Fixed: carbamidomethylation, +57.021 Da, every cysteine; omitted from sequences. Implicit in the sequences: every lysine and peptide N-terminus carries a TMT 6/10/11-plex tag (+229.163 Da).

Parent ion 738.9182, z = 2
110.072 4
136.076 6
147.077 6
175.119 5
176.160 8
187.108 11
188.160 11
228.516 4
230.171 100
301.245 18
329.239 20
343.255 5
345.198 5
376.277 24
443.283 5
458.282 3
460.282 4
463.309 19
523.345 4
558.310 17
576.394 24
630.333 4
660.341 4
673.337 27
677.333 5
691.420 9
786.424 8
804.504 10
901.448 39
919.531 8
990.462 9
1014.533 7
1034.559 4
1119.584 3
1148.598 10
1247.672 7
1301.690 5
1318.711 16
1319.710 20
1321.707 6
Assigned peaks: y1 376.277 | y2 463.309 | y3 576.394 | y4 691.420 | y5 804.504 | y6 919.531 | y7 1034.559 | y8 1148.598 | b1 329.239 | b2 443.283 | b3 558.310 | b4 673.337 | b5 786.424 | b6 901.448 | b7 1014.533 | a1 301.245 | cleaved tag 230.171
First choice: VNDDLDISK, probability 99%
Formula: C58[13C]8H111N13[15N]2O22
Explained intensity: 69%
Protein: Probable 1,3-beta-glucanosyltransferase GAS3 (GAS3, Q03655)
Protein positions: 234-242
Protein's organism: Saccharomyces cerevisiae
Residues the ladder does not order: none

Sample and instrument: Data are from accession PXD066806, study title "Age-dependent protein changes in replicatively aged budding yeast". Sample: Saccharomyces cerevisiae. The sample: strain: BY4743 (diploid); material: isolated nuclei. Peptides were generated by digestion with trypsin. Source instrument: Q Exactive.